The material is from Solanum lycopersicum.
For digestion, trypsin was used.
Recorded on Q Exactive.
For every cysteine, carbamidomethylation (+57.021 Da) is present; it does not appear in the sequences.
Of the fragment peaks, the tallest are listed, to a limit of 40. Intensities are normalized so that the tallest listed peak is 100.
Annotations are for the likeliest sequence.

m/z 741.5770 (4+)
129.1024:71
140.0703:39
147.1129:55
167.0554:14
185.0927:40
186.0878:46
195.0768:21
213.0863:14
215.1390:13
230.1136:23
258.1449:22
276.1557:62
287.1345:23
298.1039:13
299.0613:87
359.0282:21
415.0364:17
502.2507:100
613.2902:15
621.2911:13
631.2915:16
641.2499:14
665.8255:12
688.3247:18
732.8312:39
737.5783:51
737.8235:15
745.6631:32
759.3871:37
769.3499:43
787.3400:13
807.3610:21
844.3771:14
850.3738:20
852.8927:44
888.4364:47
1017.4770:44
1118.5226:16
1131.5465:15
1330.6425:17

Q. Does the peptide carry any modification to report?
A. No.

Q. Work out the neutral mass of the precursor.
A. Using (m/z − 1.00728) × 4, the mass is 2962.279 Da.

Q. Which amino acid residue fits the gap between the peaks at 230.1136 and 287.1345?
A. With a residue mass of 57.0215, glycine (G) matches the gap of 57.0209.

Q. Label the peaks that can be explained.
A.
mz,ion
502.2507,y4+
129.1024,y1-H2O+
276.1557,y2+
147.1129,y1+
888.4364,y7+
186.0878,GQ internal
1017.4770,y8+
852.8927,y15++
759.3871,y6+
287.1345,b3+
230.1136,b2+
258.1449,y2-H2O+
807.3610,y22+++
850.3738,y23+++
1330.6425,y11+
631.2915,y5+
613.2902,y5-H2O+
844.3771,y15-NH3++
213.0863,b2-NH3+
641.2499,b6-H2O+
621.2911,y10-H2O++
665.8255,y11++

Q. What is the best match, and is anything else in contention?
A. QTGQEDAGDDNKDSTAAELEEKEPEEK
Match probability: 99%

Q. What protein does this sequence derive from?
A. Hyaluronan/mRNA-binding protein domain-containing protein (LOC101260416, A0A494G9G6), residues 151 to 177.

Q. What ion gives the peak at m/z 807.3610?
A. m/z 807.3610 is identified as y22+++, representing the last 22 residues (DAGDDNKDSTAAELEEKEPEEK), charge 3+.

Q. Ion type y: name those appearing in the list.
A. y1, y2, y4, y5, y6, y7, y8, y11, y15, y22 and y23.

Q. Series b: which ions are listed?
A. b2 and b3.